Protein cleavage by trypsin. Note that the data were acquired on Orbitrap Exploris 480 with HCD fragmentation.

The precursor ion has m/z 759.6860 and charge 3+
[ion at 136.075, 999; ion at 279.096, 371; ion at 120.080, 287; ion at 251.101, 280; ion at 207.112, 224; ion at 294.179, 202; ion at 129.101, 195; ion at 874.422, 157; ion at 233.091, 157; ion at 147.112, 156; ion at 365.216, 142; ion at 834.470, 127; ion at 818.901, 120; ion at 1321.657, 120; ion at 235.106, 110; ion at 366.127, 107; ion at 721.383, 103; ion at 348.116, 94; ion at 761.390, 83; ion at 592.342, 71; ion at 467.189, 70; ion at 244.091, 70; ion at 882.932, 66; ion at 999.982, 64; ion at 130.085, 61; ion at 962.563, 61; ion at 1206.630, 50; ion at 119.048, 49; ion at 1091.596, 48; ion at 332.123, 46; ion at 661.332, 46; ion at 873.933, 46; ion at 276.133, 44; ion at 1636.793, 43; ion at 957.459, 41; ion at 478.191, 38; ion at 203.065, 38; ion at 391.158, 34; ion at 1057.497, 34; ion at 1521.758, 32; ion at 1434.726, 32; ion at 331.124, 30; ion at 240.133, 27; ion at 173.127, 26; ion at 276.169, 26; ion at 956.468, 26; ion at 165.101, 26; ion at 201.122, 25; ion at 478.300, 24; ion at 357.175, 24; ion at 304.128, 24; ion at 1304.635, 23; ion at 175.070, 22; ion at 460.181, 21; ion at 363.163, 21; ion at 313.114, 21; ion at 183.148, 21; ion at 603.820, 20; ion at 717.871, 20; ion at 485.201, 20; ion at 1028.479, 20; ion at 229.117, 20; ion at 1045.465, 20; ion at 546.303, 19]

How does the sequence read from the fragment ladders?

Precursor: m/z 759.6860; charge: 3+; neutral mass: 2276.036 Da.

From the C-terminus, the y series, with water plus one proton (19.018) as its origin:
y1 147.112: +128.094 = K
y2 294.179: +147.067 = F
y3 365.216: +71.037 = A
y4 478.300: +113.084 = L/I
y5 592.342: +114.042 = N
y6 721.383: +129.041 = E
y7 834.470: +113.087 = L/I
y8 962.563: +128.093 = K
y9 1091.596: +129.033 = E
y10 1206.630: +115.034 = D
y11 1321.657: +115.027 = D
y13 1521.758: +200.101 = possibly L/I + S, or T + V
y14 1636.793: +115.035 = D
Between the last y ion and the whole peptide (MH+): 640.25 = residues left unassigned

Series: b; read from: N-terminus; start: a proton (1.007):
b2 279.096: +278.089 = possibly D + Y, or M + M(+15.99)
b3 366.127: +87.031 = S

b 366.127 plus y 1636.793 differs from the neutral mass plus two protons by 275.13 = possibly F + Q, or K + M(+15.99)

Combined: {278.089}S{275.13}D{200.101}DDEKLENLAFK. These steps give only the mass of each gap. L is written for L/I.

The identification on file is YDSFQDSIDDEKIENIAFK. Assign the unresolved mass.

The gap of 278.089 is YD, calculated 278.090.
The gap of 275.13 is FQ, calculated 275.127.
The gap of 200.101 is SI, calculated 200.116.
Its calculated mass is 2276.048 Da, and the precursor gives 2276.036.

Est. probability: 99%
Matched peaks: 120.08 [imm. F]; 129.10 [y1-H2O]; 130.09 [y1-NH3]; 136.08 [imm. Y]; 147.11 [y1]; 173.13 [int SI-CO]; 175.07 [int DS-CO]; 201.12 [int SI]; 203.07 [int DS]; 207.11 [int SF-CO]; 229.12 [int ID]; 235.11 [int SF]; 244.09 [int QD]; 251.10 [a2]; 276.13 [int FQ]; 276.17 [y2-H2O]; 279.10 [b2]; 294.18 [y2]; 313.11 [int QDS-H2O]; 331.12 [int QDS]; 348.12 [b3-H2O]; 357.18 [int IEN]; 363.16 [int SFQ]; 365.22 [y3]; 366.13 [b3]; 391.16 [int FQD]; 478.19 [int DSFQ]; 478.30 [y4]; 546.30 [y9++]; 592.34 [y5]; 603.82 [y10++]; 661.33 [y11++]; 717.87 [y12++]; 721.38 [y6]; 761.39 [y13++]; 818.90 [y14++]; 834.47 [y7]; 873.93 [y15-H2O++]; 874.42 [y15-NH3++]; 882.93 [y15++]; 956.47 [y16++]; 962.56 [y8]; 999.98 [y17++]; 1057.50 [y18++]; 1091.60 [y9]; 1206.63 [y10]; 1304.64 [y11-NH3]; 1321.66 [y11]; 1521.76 [y13]; 1636.79 [y14]